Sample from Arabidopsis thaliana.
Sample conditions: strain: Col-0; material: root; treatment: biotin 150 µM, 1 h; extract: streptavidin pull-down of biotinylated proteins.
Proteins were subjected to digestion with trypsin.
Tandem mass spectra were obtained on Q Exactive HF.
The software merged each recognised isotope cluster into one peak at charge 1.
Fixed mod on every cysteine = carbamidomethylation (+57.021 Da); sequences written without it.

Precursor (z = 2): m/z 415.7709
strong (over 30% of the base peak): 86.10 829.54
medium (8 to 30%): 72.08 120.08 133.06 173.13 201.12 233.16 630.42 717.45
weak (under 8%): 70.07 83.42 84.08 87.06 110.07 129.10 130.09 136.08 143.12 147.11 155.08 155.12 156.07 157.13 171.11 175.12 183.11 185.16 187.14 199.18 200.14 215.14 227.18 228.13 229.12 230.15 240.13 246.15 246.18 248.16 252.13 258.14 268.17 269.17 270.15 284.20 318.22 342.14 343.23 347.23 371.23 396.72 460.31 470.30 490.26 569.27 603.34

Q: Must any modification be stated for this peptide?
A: None.

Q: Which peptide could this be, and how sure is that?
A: LSGLLVTK (prob. 0.99)

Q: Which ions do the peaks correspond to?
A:
  147.11 y1+
  248.16 y2+
  347.23 y3+
  460.31 y4+
  630.42 y6+
  717.45 y7+
  201.12 b2+
  258.14 b3+
  371.23 b4+
  129.10 y1-H2O+
  130.09 y1-NH3+
  183.11 b2-H2O+
  240.13 b3-H2O+
  173.13 a2+
  230.15 a3+
  343.23 a4+
  143.12 internal-GL-CO
  171.11 internal-GL
  199.18 internal-LL-CO
  227.18 internal-LL
  284.20 internal-GLL
  72.08 V immonium
  84.08 K-NH3 immonium
  86.10 L/I immonium

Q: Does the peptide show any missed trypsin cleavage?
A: Zero missed sites.

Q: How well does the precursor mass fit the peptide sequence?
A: Computed m/z 415.7709, giving -0.1 ppm error.

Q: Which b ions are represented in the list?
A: b2, b3 and b4.